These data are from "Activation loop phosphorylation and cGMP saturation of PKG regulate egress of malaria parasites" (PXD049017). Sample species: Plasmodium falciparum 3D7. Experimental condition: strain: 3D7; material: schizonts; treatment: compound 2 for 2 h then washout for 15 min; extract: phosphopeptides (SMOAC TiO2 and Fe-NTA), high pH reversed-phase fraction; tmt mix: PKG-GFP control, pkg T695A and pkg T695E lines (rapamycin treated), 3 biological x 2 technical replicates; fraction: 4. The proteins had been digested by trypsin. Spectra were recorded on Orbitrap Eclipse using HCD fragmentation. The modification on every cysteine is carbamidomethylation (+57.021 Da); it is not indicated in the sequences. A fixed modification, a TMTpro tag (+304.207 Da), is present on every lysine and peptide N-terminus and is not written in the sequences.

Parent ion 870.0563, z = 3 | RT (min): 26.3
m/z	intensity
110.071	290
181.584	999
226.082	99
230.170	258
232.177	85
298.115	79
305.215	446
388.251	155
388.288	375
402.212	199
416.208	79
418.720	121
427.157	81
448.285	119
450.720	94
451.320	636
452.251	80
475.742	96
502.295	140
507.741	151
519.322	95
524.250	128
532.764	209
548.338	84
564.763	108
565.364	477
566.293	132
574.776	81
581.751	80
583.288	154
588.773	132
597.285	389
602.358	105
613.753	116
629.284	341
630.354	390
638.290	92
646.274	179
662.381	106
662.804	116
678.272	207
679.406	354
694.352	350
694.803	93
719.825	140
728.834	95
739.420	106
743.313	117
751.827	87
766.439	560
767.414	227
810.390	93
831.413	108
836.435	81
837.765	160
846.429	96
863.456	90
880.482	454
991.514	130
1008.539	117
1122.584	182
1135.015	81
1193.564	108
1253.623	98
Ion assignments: 451.320 -> y1 +K | 565.364 -> y2 +N | 679.406 -> y3 +N | 766.439 -> y4 +S | 880.482 -> y5 +N | 1008.539 -> y6 +Q | 1122.584 -> y7 +N | 1253.623 -> y8 +M | 452.251 -> b1 +M(ox) | 566.293 -> b2 +N | 694.352 -> b3 +Q | 831.413 -> b4 +H | 416.208 -> b4(2+) | 613.753 -> b7(2+) +S(ph)NN | 678.272 -> b8(2+) +E | 548.338 -> y2-NH3 | 662.381 -> y3-NH3 | 863.456 -> y5-NH3 | 991.514 -> y6-NH3 | 502.295 -> b2-CH4SO | 630.354 -> b3-CH4SO | 767.414 -> b4-CH4SO | 450.720 -> b5-H3PO4(2+) | 507.741 -> b6-H3PO4(2+) | 564.763 -> b7-H3PO4(2+) | 629.284 -> b8-H3PO4(2+) | 694.803 -> b9-H3PO4(2+) | 751.827 -> b10-H3PO4(2+) | 110.071 -> imm. H | 305.215 -> whole tag
Peptide: M(ox)NQHS(ph)NNEMNQNSNNK
ID confidence: secure, 99%
Precursor error: +0.7 ppm; Intensity explained: 55%; Cleavages seen: 13 of 15; Order taken from the database: S5-N7